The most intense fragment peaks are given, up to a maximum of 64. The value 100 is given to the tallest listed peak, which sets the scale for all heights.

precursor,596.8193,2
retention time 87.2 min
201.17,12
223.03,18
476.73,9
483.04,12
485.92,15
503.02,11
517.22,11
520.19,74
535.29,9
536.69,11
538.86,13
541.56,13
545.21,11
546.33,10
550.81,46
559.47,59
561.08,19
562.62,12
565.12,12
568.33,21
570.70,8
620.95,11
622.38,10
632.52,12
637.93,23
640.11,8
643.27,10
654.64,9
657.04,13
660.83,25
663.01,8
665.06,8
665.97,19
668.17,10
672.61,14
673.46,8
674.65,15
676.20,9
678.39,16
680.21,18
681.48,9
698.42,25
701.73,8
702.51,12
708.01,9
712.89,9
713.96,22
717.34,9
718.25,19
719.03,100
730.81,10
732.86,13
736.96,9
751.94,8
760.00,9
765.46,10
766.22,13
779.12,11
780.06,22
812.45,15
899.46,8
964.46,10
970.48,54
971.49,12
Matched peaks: {"223.03": "y2 +FG", "964.46": "y9", "698.42": "b6", "812.45": "b7 +N", "899.46": "b8 +S", "970.48": "b9 +A", "559.47": "b10²⁺ +F", "568.33": "b5-NH3", "201.17": "a2", "971.49": "b9 isotope"}
Candidate: DIVTRINSAFG
Match probability: 0.99
Molecular formula: C52H85N15O17
Calculated monoisotopic mass: 1191.6248 Da
Error: -0.6 ppm
Matched intensity: 22%
From protein: Putative alpha,alpha-trehalose-phosphate synthase [UDP-forming] 100 kDa subunit (SPAC22F8.05, Q9UUI7)
Location: 474-484
Precursor neutral mass: 1191.624 Da
Order not shown by the fragments: D1-I2, V3-I6

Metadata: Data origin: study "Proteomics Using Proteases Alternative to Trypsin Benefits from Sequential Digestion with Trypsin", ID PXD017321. The sample material stems from Schizosaccharomyces pombe OY26. The sample: strain: oy26; material: whole cell lysate; extract: in-gel digest with AspN. The protease used was Asp-N. For these measurements the instrument was LTQ Orbitrap Elite and fragmentation was done by CID. Fragment m/z values are accurate only to about 0.5.